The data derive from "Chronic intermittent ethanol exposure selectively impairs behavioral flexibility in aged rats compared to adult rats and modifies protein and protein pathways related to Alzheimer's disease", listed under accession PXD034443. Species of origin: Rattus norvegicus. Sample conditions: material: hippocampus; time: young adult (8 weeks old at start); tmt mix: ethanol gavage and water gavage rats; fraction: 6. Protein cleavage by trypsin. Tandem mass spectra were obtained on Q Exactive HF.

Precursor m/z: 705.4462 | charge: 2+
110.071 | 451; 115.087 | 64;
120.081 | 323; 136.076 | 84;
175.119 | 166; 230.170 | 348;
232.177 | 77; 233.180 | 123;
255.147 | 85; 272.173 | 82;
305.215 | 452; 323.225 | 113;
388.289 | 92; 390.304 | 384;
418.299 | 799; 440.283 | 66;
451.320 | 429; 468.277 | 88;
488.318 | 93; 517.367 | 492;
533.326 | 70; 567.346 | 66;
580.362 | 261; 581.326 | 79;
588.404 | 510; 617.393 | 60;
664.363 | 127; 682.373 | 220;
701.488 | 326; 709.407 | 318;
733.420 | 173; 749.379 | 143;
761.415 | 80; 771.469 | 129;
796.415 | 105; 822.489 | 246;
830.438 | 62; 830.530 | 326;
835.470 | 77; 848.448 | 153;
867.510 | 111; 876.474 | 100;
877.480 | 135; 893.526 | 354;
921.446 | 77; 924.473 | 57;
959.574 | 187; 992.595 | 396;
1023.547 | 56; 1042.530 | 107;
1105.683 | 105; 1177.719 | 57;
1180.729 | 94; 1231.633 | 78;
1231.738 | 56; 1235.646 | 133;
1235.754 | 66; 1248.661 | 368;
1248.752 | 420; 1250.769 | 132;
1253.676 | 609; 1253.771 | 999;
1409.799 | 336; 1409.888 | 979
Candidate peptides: {"[+304.2071]-IVALEEK[+304.2071]": "high, 95%", "[+304.2071]-LVAIEEK[+304.2071]": "very low, 5%"}
Modified residues: a TMTpro tag on the N-terminus and a TMTpro tag on K7
Formula: C52[13C]14H114N10[15N]4O18
Calculated mass: 1408.8787 Da
Share of listed intensity explained: 45%
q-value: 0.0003
Residues the ladder does not order: none
Ion assignments (first sequence): {"y1": 451.32, "y2": 580.36, "y3": 709.41, "y4": 822.49, "y5": 893.53, "y6": 992.60, "b1": 418.30, "b2": 517.37, "b3": 588.40, "b4": 701.49, "b5": 830.53, "b6": 959.57, "a1": 390.30, "prec": 1409.89, "whole tag": 305.22}